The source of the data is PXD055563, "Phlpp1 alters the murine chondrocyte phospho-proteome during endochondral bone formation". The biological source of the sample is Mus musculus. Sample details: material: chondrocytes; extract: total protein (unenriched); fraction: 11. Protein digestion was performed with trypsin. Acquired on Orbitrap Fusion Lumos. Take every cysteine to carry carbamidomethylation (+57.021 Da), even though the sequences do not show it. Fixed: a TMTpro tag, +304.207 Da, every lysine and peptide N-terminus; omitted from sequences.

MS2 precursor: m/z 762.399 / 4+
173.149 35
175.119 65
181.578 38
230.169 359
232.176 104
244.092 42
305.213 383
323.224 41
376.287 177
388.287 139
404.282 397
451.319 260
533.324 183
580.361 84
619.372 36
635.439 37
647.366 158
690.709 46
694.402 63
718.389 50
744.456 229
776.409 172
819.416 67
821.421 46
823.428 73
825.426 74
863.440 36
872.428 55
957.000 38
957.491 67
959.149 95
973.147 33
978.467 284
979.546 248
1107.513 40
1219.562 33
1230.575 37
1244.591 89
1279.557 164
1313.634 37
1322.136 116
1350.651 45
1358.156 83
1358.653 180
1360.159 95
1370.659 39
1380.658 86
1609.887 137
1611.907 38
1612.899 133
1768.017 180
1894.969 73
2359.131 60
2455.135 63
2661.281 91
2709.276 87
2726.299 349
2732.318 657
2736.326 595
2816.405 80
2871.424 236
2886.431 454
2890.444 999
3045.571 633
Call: VENESDEGDKIQDRENEK - high, 99%
PTMs: only the fixed ones; Calculated monoisotopic mass: 3045.5672 Da; Matched intensity: 29%; Backbone bonds with an ion: 12 of 17; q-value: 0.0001; Protein's organism: Mus musculus; Observed mass: 3045.567 Da; Order taken from the database: G8-D9, K10-D13, R14-E15
Peaks accounted for: y1 451.319, y2 580.361, y3 694.402, y5 979.546, y9 1768.017, b1 404.282, b2 533.324, b3 647.366, b4 776.409, b5 863.440, b6 978.467, b7 1107.513, b9 1279.557, y17-NH3++ 1313.634, a1 376.287, a3 619.372, whole tag 305.213